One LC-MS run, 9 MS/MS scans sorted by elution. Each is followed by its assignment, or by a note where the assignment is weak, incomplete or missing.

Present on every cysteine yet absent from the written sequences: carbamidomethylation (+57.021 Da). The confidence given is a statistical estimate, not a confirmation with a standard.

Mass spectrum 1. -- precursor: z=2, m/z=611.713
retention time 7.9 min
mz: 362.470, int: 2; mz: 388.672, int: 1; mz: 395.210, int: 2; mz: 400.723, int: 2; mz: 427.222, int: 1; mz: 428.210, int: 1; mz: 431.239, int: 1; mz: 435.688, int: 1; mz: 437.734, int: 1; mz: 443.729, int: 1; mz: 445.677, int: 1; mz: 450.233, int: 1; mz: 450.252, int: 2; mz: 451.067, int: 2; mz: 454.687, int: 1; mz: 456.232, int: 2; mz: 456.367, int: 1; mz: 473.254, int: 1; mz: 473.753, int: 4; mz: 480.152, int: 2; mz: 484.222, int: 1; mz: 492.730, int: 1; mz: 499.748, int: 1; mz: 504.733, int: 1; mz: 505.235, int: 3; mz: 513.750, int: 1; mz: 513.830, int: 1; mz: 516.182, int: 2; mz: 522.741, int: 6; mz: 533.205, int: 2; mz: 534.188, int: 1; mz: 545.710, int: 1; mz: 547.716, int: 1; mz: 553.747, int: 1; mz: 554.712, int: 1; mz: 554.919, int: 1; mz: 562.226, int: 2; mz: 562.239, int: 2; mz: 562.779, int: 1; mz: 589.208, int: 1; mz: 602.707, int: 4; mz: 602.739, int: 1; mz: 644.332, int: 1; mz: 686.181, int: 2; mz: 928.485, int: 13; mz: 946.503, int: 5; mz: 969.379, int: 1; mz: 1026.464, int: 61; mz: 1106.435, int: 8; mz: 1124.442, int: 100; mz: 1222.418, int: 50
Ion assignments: -
Putative peptide: no confident match

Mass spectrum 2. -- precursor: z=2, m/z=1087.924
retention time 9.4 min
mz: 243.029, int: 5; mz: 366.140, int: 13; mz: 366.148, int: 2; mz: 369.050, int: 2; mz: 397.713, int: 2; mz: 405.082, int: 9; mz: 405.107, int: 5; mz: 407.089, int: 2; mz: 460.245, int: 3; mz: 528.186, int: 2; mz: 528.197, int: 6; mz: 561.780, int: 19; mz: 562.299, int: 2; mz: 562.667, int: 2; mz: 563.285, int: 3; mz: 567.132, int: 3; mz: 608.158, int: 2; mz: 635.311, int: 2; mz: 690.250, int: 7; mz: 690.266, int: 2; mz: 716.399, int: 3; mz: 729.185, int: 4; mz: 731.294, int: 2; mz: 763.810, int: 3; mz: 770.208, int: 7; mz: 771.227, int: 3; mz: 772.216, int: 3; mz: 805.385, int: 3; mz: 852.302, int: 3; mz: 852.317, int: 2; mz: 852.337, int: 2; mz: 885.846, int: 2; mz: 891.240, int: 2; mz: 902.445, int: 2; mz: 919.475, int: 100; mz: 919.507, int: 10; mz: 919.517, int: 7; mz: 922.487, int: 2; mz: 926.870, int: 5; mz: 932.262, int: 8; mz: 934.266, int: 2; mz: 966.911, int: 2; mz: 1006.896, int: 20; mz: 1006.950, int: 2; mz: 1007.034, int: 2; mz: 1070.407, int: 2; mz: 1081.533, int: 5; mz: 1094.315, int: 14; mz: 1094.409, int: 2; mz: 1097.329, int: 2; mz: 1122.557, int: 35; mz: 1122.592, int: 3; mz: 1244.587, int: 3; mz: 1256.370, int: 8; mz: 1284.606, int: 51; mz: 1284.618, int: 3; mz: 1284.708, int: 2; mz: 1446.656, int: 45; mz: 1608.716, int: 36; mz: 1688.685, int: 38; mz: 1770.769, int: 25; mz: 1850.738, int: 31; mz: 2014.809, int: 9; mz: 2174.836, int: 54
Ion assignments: -
Putative peptide: unassigned

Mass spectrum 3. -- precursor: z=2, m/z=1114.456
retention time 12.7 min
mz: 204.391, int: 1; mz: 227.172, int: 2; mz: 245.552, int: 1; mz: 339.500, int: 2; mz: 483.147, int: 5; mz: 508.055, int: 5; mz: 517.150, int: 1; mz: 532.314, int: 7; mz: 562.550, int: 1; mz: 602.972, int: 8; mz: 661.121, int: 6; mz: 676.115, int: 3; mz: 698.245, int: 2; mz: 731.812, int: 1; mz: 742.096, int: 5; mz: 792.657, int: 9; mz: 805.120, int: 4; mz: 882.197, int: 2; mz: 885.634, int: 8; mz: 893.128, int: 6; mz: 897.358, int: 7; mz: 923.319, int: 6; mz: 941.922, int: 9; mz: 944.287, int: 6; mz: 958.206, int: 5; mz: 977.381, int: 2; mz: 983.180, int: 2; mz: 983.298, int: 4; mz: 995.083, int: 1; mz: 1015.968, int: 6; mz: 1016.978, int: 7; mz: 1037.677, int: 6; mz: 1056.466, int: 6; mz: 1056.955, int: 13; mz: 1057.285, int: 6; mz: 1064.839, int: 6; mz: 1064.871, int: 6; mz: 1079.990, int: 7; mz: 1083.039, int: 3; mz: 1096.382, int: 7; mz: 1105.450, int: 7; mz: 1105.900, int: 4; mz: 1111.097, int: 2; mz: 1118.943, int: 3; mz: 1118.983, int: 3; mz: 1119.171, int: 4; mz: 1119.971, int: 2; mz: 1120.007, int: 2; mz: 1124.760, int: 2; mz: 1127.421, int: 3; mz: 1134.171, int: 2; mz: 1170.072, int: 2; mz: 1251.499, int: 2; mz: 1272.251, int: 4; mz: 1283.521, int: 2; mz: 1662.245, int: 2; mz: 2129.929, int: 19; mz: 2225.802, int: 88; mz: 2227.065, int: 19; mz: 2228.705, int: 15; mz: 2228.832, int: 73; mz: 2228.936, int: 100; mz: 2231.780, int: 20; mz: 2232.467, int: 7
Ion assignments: -
Putative peptide: unidentified

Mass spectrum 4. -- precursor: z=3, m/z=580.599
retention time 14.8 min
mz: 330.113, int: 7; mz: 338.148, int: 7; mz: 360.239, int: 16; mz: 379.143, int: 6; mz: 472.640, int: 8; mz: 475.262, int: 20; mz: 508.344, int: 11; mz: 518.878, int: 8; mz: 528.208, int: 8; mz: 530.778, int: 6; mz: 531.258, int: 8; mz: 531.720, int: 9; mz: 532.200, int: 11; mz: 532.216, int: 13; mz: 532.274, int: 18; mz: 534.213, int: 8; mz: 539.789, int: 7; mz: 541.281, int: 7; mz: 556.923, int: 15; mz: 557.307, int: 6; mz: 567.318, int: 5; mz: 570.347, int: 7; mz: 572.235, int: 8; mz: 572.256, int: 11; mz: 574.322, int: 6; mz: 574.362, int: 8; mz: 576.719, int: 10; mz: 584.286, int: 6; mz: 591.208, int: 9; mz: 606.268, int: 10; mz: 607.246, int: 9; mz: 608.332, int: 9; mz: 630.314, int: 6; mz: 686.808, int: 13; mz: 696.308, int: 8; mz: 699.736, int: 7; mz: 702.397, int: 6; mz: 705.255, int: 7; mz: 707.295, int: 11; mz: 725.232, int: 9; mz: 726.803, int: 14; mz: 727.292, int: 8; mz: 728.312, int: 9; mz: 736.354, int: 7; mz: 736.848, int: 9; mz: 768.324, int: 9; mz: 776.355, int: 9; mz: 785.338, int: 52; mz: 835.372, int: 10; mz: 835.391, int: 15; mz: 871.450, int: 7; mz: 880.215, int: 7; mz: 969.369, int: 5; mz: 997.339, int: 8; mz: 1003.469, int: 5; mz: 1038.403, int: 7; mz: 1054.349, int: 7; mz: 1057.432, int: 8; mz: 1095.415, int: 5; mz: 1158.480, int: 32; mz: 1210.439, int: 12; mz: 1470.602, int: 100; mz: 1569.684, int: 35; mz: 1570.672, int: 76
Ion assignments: -
Putative peptide: not identified

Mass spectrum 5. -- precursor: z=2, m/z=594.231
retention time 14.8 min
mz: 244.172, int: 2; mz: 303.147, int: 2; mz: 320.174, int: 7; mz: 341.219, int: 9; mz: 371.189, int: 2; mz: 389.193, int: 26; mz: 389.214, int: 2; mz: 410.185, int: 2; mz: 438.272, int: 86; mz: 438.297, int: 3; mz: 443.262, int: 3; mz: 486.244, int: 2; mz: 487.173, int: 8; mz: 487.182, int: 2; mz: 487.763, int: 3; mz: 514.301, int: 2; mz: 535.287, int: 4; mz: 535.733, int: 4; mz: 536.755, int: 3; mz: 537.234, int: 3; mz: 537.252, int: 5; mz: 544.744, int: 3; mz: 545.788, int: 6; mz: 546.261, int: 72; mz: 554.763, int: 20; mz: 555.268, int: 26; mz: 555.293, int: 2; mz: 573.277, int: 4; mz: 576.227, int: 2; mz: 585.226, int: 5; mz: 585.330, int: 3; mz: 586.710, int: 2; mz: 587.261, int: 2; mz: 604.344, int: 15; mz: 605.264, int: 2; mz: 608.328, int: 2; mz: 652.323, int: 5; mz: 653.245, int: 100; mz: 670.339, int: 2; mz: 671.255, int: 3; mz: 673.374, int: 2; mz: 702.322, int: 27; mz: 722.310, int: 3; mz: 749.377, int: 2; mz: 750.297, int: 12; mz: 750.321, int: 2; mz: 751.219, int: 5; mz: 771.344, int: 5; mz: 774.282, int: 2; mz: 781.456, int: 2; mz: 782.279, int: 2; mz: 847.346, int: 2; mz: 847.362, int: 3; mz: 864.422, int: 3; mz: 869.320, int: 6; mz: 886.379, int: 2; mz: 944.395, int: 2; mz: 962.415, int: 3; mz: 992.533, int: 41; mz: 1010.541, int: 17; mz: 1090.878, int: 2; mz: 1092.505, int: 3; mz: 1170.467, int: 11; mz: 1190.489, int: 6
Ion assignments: -
Putative peptide: none found

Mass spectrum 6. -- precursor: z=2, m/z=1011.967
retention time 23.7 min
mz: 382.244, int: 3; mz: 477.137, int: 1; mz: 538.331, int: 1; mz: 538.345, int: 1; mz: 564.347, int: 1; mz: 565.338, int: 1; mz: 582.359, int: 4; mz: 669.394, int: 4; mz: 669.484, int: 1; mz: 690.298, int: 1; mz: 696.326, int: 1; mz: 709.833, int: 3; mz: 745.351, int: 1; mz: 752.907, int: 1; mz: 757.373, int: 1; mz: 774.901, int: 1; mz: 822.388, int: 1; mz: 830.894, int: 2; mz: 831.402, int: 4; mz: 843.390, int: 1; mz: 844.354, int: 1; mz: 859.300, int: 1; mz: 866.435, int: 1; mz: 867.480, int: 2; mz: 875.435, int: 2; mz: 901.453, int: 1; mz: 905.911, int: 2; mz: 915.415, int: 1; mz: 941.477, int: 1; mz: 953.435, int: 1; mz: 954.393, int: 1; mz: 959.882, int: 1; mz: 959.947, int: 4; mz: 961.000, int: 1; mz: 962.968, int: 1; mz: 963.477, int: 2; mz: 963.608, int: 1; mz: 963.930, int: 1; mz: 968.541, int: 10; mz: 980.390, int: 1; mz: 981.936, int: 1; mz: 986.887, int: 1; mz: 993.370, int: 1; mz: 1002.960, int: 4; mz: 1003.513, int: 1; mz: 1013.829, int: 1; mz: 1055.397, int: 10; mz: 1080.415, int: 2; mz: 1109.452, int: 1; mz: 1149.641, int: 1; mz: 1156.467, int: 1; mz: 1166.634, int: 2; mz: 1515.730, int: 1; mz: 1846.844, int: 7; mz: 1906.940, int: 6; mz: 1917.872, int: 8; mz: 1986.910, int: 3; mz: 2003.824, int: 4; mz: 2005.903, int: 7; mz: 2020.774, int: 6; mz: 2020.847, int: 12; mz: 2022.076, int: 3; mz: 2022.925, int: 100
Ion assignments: -
Putative peptide: none found

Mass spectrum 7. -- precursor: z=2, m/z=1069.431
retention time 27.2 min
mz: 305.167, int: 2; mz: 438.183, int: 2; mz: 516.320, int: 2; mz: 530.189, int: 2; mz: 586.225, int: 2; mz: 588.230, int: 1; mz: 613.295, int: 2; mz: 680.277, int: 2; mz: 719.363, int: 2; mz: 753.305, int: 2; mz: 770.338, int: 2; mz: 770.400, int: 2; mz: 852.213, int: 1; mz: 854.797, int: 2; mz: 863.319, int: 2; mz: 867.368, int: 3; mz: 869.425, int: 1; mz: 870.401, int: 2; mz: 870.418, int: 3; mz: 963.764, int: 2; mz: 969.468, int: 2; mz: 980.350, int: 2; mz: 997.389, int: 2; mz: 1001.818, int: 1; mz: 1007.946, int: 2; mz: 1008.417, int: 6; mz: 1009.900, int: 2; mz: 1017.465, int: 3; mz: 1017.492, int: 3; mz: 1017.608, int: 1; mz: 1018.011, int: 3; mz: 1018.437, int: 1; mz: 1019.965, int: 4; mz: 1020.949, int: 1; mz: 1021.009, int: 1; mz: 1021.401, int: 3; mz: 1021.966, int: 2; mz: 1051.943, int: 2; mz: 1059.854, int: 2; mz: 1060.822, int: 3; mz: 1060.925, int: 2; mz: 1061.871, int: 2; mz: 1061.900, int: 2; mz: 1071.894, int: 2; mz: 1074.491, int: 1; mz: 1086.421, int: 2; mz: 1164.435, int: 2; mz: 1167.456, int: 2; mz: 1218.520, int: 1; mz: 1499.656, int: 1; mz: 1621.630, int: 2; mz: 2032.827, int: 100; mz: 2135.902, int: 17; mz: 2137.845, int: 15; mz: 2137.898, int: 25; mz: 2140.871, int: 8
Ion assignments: -
Putative peptide: no peptide assigned

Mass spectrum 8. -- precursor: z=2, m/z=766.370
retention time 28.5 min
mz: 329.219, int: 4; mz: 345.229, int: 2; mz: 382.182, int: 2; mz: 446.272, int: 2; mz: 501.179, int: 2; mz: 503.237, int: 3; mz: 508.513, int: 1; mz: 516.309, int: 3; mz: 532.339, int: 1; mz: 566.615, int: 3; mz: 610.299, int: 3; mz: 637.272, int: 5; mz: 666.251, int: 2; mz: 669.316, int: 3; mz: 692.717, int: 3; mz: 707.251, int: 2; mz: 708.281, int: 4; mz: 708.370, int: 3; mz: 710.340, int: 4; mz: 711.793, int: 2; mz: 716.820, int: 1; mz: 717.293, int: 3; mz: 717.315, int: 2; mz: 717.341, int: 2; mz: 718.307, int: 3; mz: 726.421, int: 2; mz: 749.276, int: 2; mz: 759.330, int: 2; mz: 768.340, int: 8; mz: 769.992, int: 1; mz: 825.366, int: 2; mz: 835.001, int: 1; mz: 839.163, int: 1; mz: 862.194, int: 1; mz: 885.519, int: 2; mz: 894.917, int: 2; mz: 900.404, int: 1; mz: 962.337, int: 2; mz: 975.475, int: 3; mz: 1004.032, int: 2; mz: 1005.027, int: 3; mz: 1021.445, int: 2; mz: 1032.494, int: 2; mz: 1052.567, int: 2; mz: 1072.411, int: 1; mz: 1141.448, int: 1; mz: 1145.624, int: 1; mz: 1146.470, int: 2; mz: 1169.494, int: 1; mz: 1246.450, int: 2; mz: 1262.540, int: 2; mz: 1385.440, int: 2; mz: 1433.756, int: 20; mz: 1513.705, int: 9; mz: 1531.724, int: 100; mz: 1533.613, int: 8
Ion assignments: -
Putative peptide: no peptide assigned

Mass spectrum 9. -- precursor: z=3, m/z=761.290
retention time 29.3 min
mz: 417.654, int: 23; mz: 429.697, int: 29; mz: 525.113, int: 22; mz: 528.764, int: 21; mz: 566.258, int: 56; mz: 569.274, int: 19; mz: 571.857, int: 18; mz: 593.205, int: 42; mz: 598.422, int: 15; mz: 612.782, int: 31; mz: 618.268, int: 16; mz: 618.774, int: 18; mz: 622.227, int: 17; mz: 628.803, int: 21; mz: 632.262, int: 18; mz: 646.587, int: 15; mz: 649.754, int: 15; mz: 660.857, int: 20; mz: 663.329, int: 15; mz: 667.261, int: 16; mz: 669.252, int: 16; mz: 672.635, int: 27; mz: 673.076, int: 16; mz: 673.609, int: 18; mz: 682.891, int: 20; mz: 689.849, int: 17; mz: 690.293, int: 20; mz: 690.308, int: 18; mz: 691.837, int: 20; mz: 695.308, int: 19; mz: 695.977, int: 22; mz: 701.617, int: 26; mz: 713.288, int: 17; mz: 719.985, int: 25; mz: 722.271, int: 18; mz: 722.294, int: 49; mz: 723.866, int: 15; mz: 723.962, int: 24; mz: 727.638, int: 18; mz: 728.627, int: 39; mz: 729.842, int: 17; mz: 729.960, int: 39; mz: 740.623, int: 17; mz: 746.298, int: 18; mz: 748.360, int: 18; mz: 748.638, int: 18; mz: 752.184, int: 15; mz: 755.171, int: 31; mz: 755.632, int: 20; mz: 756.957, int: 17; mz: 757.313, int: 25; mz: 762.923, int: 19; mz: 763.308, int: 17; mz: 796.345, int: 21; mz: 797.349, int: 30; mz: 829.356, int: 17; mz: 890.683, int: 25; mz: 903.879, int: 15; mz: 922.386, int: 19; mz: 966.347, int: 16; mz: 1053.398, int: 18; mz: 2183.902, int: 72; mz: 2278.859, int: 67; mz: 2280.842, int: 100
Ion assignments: -
Putative peptide: unknown

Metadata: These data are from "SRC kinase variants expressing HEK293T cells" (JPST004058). Taxon: Homo sapiens. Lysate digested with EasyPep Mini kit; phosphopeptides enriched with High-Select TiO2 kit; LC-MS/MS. Sample conditions: strain: HEK293T; material: cell lysate; extract: TiO2 phosphopeptide enrichment. Proteins were proteolysed with trypsin.